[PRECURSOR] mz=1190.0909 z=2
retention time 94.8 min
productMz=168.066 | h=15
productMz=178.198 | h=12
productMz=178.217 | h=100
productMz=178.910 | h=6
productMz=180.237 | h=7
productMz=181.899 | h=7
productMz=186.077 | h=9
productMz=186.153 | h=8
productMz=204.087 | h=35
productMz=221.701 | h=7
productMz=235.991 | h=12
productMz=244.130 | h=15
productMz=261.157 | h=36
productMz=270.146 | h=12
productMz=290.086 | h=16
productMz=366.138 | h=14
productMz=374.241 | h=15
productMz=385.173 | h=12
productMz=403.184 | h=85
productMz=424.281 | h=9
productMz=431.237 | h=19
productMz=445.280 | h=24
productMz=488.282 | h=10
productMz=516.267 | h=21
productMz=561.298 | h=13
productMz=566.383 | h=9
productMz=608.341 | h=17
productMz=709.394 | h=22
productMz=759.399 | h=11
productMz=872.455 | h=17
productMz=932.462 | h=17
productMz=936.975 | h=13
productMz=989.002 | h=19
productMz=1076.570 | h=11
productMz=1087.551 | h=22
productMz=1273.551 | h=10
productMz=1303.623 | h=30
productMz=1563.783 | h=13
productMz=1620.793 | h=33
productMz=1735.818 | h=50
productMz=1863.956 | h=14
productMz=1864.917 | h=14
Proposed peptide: SSIDIKN(+0.98)GFISESQYTYALNK [0.99]
PTMs: deamidation on N7 | Elemental formula: C106H163N25O37 | Calculated monoisotopic mass: 2378.1642 Da | Precursor mass error: +1.3 ppm | Explained intensity: 57% | Backbone bonds with an ion: 13 of 20 | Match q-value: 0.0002 | Species: Macaca mulatta | Neutral mass: 2378.167 Da
Interpreted peaks: 244.130: y2-NH3, 261.157: y2, 270.146: b3-H2O, 374.241: y3, 385.173: b4-H2O, 403.184: b4, 445.280: y4, 516.267: b5, 608.341: y5, 709.394: y6, 759.399: b7, 872.455: y7, 932.462: y16 2+, 989.002: y17 2+, 1076.570: b10, 1087.551: y9, 1303.623: y11, 1563.783: y13, 1620.793: y14, 1735.818: y15

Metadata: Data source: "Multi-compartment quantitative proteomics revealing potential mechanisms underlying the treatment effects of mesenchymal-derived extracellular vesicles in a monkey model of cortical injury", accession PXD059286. The sample was taken from Macaca mulatta. Experimental condition: material: depleted plasma; health: cortical injury of primary motor cortex; time: 14 days after injury (before second infusion). The proteins had been digested by trypsin. Fragment spectra were generated by HCD and measured on Orbitrap Fusion Lumos.